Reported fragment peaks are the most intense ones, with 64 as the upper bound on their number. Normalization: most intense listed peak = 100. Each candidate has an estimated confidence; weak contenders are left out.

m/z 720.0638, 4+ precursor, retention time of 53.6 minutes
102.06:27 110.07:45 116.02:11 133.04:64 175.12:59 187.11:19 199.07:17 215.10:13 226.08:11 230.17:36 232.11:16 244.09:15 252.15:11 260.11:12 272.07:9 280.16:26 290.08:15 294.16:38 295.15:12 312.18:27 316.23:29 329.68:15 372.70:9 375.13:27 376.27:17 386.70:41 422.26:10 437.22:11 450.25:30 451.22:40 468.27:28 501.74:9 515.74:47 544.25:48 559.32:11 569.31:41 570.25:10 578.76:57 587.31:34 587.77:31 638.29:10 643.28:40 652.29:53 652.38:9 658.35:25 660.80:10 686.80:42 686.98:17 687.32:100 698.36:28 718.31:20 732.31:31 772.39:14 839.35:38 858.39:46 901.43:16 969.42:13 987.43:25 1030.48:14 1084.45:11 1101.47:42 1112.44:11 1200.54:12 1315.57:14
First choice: (tmt)-GYHANEEGSEC(cam)VDVNEC(cam)ETGVHR
Reliability: high, 99%
Molecular formula: C113[13C]4H178N35[15N]O45S2
Mass error: -1.1 ppm
Explained intensity: 78%
Backbone bonds with an ion: 20 of 22
Source protein: Fibulin-2 (Fbln2, P37889)
Order taken from the database: G1-Y2, G20-V21
Interpreted peaks:
imm E 102.06
imm H 110.07
imm C(cam) 133.04
y1 175.12
internal VD-CO 187.11
internal VD 215.10
internal NE-H2O 226.08
tag ion 230.17
internal C(cam)V-CO 232.11
internal NE 244.09
internal C(cam)V 260.11
internal EC(cam)-H2O 272.07
internal EC(cam) 290.08
b3++ 294.16
y2-NH3 295.15
y2 312.18
b4++ 329.68
internal C(cam)VD 375.13
b5++ 386.70
a2 422.26
b2 450.25
b6++ 451.22
y4 468.27
b7++ 515.74
b8++ 544.25
a3 559.32
y5 569.31
b9-H2O++ 578.76
b3 587.31
b9++ 587.77
b10-H2O++ 643.28
b10++ 652.29
b4 658.35
y6 698.36
b11++ 732.31
b5 772.39
b13++ 839.35
y7 858.39
b6 901.43
y8-H2O 969.42
y8 987.43
b7 1030.48
y9-NH3 1084.45
y9 1101.47
y10 1200.54
y11 1315.57

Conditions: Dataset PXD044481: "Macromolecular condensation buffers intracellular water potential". organism=Mus musculus. Sample details: material: primary lung fibroblasts; tmt channels: control, hypoosmotic, hyperosmotic, low temperature, high temperature (duplicates) mixed in one run. Cleaved with trypsin. Setup: Q Exactive, HCD.